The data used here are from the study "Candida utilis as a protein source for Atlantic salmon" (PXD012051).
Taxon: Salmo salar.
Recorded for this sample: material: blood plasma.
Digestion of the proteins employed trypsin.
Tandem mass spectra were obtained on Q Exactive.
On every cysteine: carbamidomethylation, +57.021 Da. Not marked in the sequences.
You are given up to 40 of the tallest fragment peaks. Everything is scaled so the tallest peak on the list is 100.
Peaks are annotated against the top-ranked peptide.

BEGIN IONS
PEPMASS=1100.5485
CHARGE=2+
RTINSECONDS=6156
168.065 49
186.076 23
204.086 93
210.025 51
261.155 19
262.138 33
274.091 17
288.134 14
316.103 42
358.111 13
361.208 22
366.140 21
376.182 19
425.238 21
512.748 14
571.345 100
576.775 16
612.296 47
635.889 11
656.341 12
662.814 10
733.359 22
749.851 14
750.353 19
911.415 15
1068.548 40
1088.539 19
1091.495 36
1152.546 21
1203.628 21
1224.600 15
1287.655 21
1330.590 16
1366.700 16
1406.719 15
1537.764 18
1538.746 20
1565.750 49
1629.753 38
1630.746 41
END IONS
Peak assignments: [(262.138, "y2"), (361.208, "y3"), (425.238, "PLVD internal"), (512.748, "b9²⁺"), (571.345, "y5"), (576.775, "b10²⁺"), (612.296, "b11²⁺"), (733.359, "b7-CH4SO"), (749.851, "b13²⁺"), (750.353, "b13²⁺ M+1"), (1068.548, "precursor-CH4SO²⁺"), (1152.546, "b10"), (1565.750, "b14-CH4SO"), (1629.753, "b14"), (1630.746, "b14 M+1")]
Top hit: (pyro)-QVRPM(ox)ADNLQAQFMPLVDK
Estimated confidence: probable, 90%
Other possibilities: none
Modifications: cyclisation to pyroglutamate on the N-terminus and oxidation on M5
Elemental formula: C96H154N26O29S2
Calculated monoisotopic mass: 2199.0816 Da
Backbone bonds with an ion: 7 of 18
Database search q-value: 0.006
Organism: Salmo salar
Order taken from the database: Q1-L9, Q12-F13, P15-L16, D18-K19